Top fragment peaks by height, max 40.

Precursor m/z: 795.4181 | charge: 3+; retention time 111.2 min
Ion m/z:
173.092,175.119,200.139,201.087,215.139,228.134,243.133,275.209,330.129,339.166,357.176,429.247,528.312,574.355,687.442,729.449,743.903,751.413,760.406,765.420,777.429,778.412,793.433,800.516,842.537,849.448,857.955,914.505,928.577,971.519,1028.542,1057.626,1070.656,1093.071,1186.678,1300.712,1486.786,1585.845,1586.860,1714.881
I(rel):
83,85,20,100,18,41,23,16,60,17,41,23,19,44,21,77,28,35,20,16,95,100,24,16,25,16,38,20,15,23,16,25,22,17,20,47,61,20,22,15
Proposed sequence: AEELNIEVWNEEQLLGELKK
Confidence: almost certain, 99%
Monoisotopic mass: 2383.2271 Da
Bonds covered: 15 of 19
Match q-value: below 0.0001
Protein: DNA ligase (ligA, A0ABN3Z7M8)
Position in protein: 649-668
Protein's organism: Bacillus atrophaeus
Assignments: a2 at 173.092; LN-CO internal at 200.139; b2 at 201.087; EL-CO internal at 215.139; LN internal at 228.134; EL internal at 243.133; y2 at 275.209; b3 at 330.129; ELN-H2O internal at 339.166; ELN internal at 357.176; y5 at 574.355; y6 at 687.442; y12++ at 743.903; y13++ at 793.433; y7 at 800.516; y14-NH3++ at 849.448; y14++ at 857.955; y15++ at 914.505; y8 at 928.577; y16++ at 971.519; y9 at 1057.626; y10 at 1186.678; y11 at 1300.712; y12 at 1486.786; y13 at 1585.845; y13 iso1 at 1586.860; y14 at 1714.881

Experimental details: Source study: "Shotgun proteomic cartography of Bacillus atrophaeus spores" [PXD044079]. Sample: Bacillus atrophaeus ATCC 9372. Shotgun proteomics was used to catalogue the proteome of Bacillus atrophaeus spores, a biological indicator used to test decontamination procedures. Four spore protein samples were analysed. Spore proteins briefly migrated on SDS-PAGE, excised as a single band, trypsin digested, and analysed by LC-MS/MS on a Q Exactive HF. The protein sample was treated with trypsin for digestion. For these measurements the instrument was Q Exactive HF.